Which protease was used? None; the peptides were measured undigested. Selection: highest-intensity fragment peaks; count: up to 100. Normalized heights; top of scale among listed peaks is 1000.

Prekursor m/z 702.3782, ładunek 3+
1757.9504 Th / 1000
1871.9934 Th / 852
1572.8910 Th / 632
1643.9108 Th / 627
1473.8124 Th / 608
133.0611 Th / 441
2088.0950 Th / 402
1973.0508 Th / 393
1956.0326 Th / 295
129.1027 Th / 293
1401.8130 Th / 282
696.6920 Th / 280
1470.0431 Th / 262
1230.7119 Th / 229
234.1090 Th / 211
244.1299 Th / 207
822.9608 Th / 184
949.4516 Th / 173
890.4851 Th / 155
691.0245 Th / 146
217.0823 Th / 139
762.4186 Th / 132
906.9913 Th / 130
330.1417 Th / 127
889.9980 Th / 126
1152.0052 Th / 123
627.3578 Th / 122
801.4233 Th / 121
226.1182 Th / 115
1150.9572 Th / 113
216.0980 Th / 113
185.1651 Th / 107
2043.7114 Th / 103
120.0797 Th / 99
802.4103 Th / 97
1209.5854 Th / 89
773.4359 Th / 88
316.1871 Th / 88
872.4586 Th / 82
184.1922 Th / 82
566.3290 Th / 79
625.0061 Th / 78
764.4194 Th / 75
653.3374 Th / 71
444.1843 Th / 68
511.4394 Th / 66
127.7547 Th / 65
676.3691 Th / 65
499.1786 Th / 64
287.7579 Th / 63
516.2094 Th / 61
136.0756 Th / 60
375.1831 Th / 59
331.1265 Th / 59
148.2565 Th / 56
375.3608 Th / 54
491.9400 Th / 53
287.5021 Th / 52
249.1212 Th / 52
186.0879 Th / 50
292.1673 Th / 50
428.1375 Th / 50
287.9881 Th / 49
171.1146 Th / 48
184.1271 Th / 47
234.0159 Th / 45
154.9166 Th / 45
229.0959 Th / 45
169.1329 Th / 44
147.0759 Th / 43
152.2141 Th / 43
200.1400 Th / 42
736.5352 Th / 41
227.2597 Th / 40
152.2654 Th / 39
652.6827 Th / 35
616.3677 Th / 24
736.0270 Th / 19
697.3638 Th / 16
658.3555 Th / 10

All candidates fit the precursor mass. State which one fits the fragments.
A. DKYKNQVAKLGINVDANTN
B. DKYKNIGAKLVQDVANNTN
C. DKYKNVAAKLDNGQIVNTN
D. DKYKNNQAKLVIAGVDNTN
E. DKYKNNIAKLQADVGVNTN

B (DKYKNIGAKLVQDVANNTN). Looking at matched b and y ions, we get 6 for A, 13 for B, 8 for C, 6 for D and 7 for E.

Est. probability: 0.99
Annotated peaks: b16 = 1757.9504; b17 = 1871.9934; b14 = 1572.8910; b15 = 1643.9108; b13 = 1473.8124; y1 = 133.0611; b18 = 1973.0508; b18-NH3 = 1956.0326; parent-NH3+++ = 696.6920; b11 = 1230.7119; y2 = 234.1090; b2 = 244.1299; b8 = 890.4851; y2-NH3 = 217.0823; b6 = 762.4186; y3-H2O = 330.1417; b7-H2O = 801.4233; b2-H2O = 226.1182; y2-H2O = 216.0980; b7-NH3 = 802.4103; b8-H2O = 872.4586; b10++ = 566.3290; y4-H2O = 444.1843; y5-NH3 = 516.2094; Y immonium = 136.0756; y3-NH3 = 331.1265; int(AN) = 186.0879; int(KY) = 292.1673; int(IG) = 171.1146; int(NN) = 229.0959; int(AK) = 200.1400